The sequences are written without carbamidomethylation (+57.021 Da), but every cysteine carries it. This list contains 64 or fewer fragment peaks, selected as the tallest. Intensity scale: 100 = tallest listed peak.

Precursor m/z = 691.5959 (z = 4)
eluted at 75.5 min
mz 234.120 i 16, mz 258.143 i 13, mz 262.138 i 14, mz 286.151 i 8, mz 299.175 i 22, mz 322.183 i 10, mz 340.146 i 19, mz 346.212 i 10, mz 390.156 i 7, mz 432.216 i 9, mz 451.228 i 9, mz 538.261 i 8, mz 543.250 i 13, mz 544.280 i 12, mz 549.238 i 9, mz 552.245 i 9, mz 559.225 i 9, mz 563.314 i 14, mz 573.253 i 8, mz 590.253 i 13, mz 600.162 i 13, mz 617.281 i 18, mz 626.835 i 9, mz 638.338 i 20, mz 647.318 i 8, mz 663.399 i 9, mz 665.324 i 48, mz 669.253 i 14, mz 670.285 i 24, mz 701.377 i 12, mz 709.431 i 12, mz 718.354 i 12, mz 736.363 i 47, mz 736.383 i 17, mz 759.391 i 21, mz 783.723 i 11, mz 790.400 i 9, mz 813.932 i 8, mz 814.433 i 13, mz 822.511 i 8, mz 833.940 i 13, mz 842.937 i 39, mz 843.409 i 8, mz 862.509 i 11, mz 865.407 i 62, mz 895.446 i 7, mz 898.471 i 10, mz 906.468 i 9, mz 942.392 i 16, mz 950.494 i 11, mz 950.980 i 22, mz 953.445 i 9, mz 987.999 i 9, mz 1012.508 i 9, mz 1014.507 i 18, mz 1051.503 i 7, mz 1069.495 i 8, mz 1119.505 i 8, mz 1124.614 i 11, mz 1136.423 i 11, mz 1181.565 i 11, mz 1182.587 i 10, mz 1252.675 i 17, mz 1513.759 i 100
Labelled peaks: y3 +AQK at 346.212, y6 +HII at 709.431, y7 +L at 822.511, y11 at 1252.675, y11²⁺ at 626.835, y13 +NF at 1513.759, y14²⁺ +I at 813.932, y16²⁺ +QG at 906.468, y18²⁺ +ES at 1014.507, b4 at 451.228, b6 +DV at 665.324, b7 +A at 736.363, b8 +E at 865.407, y2-NH3 at 258.143, y15-NH3²⁺ at 833.940, b6-H2O at 647.318, b7-H2O at 718.354, b11-H2O at 1119.505, b12-NH3²⁺ at 617.281, y14²⁺ M+1 at 814.433
Call: EHLADVAESQGINFEDDALHIIAQK
Confidence: 90%
Mods: none | Formula: C120H187N33O42 | Precursor error: +1.2 ppm | Bonds covered: 11 of 24 | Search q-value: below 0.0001 | Taxon: Flavobacterium johnsoniae | Order not fixed by the main ion series: E1-A4, D5-V6, Q10-G11, N13-F14, E15-A18, H20-I22, A23-K25

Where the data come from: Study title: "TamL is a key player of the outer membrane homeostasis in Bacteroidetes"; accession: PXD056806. Source organism: Flavobacterium johnsoniae. Proteins were cut into peptides with trypsin. Measured on timsTOF Pro.